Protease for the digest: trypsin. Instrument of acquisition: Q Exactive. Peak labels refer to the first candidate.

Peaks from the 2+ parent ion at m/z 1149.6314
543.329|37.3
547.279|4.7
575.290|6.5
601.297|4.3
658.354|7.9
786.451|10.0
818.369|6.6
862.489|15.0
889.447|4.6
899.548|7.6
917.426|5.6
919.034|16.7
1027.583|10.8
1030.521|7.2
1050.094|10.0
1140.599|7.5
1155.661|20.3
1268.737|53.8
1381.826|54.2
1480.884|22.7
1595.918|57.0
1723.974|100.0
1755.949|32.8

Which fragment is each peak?
543.329 (y(5)), 658.354 (y(6) +D), 786.451 (y(7) +K), 899.548 (y(8) +L), 1027.583 (y(9) +Q), 1155.661 (y(10) +Q), 1268.737 (y(11) +L), 1381.826 (y(12) +I), 1480.884 (y(13) +V), 1595.918 (y(14) +D), 1723.974 (y(16) +GA), 862.489 (y(16)++), 919.034 (y(17)++ +L), 575.290 (b(6)), 818.369 (b(9) +GAD), 917.426 (b(10) +V), 1030.521 (b(11) +I), 1755.949 (b(17)), 889.447 (a(10))

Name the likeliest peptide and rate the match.
AEGGFLGADVILQQLKDGPTIR [0.99]

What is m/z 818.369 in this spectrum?
m/z 818.369 corresponds to b(9), i.e. the first 9 residues (AEGGFLGAD), charge 1+.

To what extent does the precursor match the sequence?
The mass error is +4.5 ppm, as the calculated m/z is 1149.6262.

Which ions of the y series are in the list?
y5, y6, y7, y8, y9, y10, y11, y12, y13, y14, y16 and y17.

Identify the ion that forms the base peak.
The ion y(16) accounts for m/z 1723.974: the last 16 residues (GADVILQQLKDGPTIR), charge 1+.